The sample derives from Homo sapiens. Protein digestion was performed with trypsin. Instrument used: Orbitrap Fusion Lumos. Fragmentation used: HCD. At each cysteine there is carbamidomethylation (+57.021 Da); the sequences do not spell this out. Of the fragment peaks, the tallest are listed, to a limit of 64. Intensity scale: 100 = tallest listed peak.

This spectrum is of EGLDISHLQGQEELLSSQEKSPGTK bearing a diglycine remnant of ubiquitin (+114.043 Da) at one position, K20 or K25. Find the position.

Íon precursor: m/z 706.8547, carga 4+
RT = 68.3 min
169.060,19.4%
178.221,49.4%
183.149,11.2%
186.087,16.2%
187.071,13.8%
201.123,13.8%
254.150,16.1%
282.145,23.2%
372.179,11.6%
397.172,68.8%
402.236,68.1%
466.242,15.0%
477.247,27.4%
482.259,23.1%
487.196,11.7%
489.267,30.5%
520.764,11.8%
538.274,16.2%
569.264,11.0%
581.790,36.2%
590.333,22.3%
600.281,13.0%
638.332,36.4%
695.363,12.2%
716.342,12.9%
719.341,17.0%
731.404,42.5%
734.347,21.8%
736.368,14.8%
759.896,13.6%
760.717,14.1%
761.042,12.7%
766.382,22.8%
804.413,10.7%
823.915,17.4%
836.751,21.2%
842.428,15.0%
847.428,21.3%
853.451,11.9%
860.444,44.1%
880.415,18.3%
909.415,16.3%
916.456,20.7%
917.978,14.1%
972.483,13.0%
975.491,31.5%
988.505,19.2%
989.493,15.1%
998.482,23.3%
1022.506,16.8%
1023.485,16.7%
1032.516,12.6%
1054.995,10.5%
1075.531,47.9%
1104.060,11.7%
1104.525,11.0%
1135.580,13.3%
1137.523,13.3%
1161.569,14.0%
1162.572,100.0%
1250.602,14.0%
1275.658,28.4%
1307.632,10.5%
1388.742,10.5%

What is seen for y4 at 402.236 and y5 at 489.267 fits K20 and does not fit K25. The site turns out to be K20: EGLDISHLQGQEELLSSQEK(gg)SPGTK.

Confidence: confident, 99%
Labelled peaks: b2-H2O (169.060), internal QG (186.087), b2 (187.071), internal IS (201.123), b3-H2O (282.145), internal EEL (372.179), b4-H2O (397.172), y4 (402.236), internal SHLQ (466.242), y5 (489.267), y9 2+ (538.274), y10 2+ (581.790), y11 2+ (638.332), y6 (731.404), b7-H2O (734.347), y20 3+ (766.382), y14 2+ (823.915), y22 3+ (842.428), b8-H2O (847.428), y7 (860.444), y16 2+ (916.456), b9-H2O (975.491), y8 (988.505), b10-H2O (1032.516), y9 (1075.531), y10 (1162.572), y11 (1275.658), b12 (1307.632), y12 (1388.742)